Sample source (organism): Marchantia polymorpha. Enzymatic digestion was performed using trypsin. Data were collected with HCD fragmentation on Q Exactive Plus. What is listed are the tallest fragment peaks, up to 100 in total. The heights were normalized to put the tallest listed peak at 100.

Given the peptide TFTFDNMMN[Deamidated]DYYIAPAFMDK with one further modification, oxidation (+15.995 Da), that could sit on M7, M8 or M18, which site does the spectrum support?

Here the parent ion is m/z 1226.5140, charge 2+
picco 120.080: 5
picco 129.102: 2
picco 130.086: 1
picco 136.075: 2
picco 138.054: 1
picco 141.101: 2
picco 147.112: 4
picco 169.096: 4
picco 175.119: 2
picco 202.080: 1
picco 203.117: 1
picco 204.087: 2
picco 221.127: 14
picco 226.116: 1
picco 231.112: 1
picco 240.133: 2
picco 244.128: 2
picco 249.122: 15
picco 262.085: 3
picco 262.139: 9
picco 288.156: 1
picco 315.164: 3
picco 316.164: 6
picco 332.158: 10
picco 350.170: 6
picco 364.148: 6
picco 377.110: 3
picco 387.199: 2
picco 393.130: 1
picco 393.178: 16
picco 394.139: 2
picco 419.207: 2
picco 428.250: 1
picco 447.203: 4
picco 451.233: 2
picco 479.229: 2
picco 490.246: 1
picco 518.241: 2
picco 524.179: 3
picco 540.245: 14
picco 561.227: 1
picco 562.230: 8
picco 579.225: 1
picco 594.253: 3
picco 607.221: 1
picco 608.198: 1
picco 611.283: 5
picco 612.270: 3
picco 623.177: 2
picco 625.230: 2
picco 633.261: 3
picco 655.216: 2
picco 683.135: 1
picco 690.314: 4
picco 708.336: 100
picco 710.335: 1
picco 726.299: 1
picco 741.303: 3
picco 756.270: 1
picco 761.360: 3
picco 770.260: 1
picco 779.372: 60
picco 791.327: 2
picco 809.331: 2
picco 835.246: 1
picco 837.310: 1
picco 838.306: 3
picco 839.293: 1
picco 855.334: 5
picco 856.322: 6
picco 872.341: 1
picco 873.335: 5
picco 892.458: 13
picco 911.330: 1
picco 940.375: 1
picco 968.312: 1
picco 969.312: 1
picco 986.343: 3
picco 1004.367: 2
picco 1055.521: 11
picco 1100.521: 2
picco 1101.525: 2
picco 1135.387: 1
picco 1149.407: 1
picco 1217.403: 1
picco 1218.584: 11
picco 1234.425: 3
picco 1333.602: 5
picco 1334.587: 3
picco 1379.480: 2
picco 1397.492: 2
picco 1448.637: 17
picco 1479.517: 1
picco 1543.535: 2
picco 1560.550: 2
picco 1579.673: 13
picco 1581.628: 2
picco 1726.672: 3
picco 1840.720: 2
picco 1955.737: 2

The site turns out to be M7: TFTFDNM[Oxidation]MN[Deamidated]DYYIAPAFMDK. When tested against b7 at 873.335 and y13 at 1579.673, the placement at M7 holds and the placement at M8 does not. ion(s): y6 at 708.336, y7 at 779.372 and y12 at 1448.637 | fits: M7 | does not fit: M18.

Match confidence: good
Peak annotations: Imm-F 120.080; y1-18 129.102; y1-17 130.086; Imm-Y 136.075; internal-AP-28 141.101; y1 147.112; internal-AP 169.096; a2 221.127; b2-18 231.112; internal-APA 240.133; y2-18 244.128; b2 249.122; internal-NM[Oxidation] 262.085; y2 262.139; internal-PAF 316.164; b3-18 332.158; b3 350.170; internal-TFD 364.148; internal-DNM[Oxidation] 377.110; internal-APAF 387.199; y3 393.178; internal-FMD 394.139; internal-PAFM 447.203; b4-18 479.229; internal-FDNM[Oxidation] 524.179; y4 540.245; internal-PAFMD 562.230; b5-18 594.253; y5 611.283; b5 612.270; y6 708.336; b6 726.299; y7-18 761.360; y7 779.372; b7-18 855.334; b7-17 856.322; b7 873.335; y8 892.458; b8 1004.367; y9 1055.521; b10-17 1217.403; y10 1218.584; b10 1234.425; y11 1333.602; b11-18 1379.480; b11 1397.492; y12 1448.637; b12-17 1543.535; b12 1560.550; y13 1579.673; b14-18 1726.672